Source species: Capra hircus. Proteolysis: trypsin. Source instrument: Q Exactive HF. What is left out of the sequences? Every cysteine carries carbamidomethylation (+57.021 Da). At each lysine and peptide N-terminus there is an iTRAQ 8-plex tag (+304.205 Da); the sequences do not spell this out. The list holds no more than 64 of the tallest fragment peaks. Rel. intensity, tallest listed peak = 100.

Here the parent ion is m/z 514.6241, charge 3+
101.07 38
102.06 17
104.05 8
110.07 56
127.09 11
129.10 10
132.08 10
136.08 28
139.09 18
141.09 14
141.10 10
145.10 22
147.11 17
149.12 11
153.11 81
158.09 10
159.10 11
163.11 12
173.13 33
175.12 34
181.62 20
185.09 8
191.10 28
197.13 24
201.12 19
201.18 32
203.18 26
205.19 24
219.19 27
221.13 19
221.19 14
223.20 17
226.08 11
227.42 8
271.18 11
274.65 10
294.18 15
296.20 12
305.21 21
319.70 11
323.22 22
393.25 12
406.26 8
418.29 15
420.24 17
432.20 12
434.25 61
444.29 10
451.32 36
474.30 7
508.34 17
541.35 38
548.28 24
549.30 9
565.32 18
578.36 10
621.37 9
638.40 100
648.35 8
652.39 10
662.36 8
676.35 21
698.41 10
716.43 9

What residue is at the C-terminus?
Arginine, i.e. R.

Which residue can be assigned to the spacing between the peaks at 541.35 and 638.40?
Observed difference: 97.05. Matching residue: proline (P). Residue mass: 97.05.

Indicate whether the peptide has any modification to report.
Negative.

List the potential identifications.
ENQIDPPVVAR
Confidence in the match: 98%

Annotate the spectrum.
175.12 → y1 +R
444.29 → y4 +VVA
541.35 → y5 +P
271.18 → y5^2+
638.40 → y6 +P
319.70 → y6^2+
434.25 → b1 +E
676.35 → b3 +NQ
158.09 → y1-NH3
621.37 → y6-NH3
406.26 → a1
294.18 → int. PPV
296.20 → int. PVV
393.25 → int. PPVV
101.07 → immonium Q
102.06 → immonium E

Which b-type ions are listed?
b1 and b3.

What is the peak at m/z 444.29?
Ion y4 is the peak at m/z 444.29: the last 4 residues (VVAR), charge 1+.